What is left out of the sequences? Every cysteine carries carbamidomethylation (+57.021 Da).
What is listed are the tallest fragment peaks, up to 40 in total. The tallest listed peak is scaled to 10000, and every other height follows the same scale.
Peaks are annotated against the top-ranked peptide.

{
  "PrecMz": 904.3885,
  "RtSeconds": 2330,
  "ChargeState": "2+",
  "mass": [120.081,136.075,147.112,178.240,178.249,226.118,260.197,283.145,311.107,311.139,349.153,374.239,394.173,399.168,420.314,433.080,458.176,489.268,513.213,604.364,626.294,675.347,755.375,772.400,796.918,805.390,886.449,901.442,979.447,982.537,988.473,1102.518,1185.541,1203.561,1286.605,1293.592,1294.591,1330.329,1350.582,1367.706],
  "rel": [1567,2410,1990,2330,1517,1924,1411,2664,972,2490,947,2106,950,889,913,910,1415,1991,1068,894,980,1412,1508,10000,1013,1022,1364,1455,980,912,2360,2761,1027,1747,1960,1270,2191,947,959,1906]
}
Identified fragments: {"147.112": "y1+ +K", "260.197": "y2+ +L", "374.239": "y3+ +N", "489.268": "y4+ +D", "675.347": "y5+ +W", "772.400": "y6+ +P", "901.442": "y7+ +E", "988.473": "y8+ +S", "1102.518": "y9+ +N", "1203.561": "y10+ +T", "311.139": "b2+ +FY", "458.176": "b3+ +M[Oxidation]", "755.375": "y6-NH3+", "1286.605": "y11-CH4SO+", "394.173": "b3-CH4SO+", "283.145": "a2+", "311.107": "int(YM[Oxidation])", "399.168": "int(PWD)", "513.213": "int(PWDN)", "626.294": "int(PWDNL)", "120.081": "F immonium", "136.075": "Y immonium"}
Peptide call: FYM[Oxidation]M[Oxidation]TNSEPWDNLK 0.99
PTMs: oxidation on M3 and oxidation on M4 | Elemental formula: C80H114N18O26S2 | Theoretical neutral mass: 1806.7593 Da | Explained intensity: 67% | Bond coverage: 12 of 13 | Measured neutral mass: 1806.762 Da | Order not shown by the fragments: F1-Y2

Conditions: The specimen is from Prevotella intermedia ATCC 25611 = DSM 20706. Sample details: strain: ATCC 25611. The digesting enzyme was trypsin. The instrument in this experiment was Orbitrap Fusion Lumos; ions were fragmented by HCD.